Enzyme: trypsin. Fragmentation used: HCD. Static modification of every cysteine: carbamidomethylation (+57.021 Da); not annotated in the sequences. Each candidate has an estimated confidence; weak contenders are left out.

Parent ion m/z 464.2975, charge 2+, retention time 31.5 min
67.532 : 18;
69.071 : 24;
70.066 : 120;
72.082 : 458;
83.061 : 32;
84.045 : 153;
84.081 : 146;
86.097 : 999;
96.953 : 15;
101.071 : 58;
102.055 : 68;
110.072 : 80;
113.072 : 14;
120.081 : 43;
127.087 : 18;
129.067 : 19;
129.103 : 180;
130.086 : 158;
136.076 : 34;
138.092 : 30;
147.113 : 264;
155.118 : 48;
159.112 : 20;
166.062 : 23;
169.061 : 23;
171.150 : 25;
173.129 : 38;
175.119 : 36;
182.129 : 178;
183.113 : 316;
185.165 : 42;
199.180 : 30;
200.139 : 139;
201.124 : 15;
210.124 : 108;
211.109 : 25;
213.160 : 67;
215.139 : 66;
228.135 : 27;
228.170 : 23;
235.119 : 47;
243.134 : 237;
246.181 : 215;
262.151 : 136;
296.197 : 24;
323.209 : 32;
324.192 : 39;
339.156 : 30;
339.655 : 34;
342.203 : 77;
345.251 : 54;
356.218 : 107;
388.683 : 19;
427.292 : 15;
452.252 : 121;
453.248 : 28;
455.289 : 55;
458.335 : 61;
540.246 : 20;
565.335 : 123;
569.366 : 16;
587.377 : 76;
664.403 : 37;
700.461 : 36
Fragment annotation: 147.113: y1 | 246.181: y2 | 345.251: y3 | 458.335: y4 | 587.377: y5 | 700.461: y6 | 228.135: b2 | 129.103: y1-H2O | 130.086: y1-NH3 | 228.170: y2-H2O | 569.366: y5-H2O | 210.124: b2-H2O | 211.109: b2-NH3 | 323.209: b3-H2O | 324.192: b3-NH3 | 452.252: b4-H2O | 565.335: b5-H2O | 664.403: b6-H2O | 101.071: a1 | 200.139: a2 | 455.289: prec-H2O++ | 185.165: VI-CO internal | 213.160: VI internal | 215.139: IE-CO internal | 243.134: IE internal | 342.203: VIE internal | 356.218: IEL internal | 72.082: imm V | 84.045: imm E-H2O | 84.081: imm K-NH3 | 86.097: imm L/I | 102.055: imm E
First choice: QVIELVVK [99%]
PTMs: none
Formula: C43H78N10O12
Monoisotopic mass: 926.5801 Da
Precursor error: +0.4 ppm
Order taken from the database: Q1-V2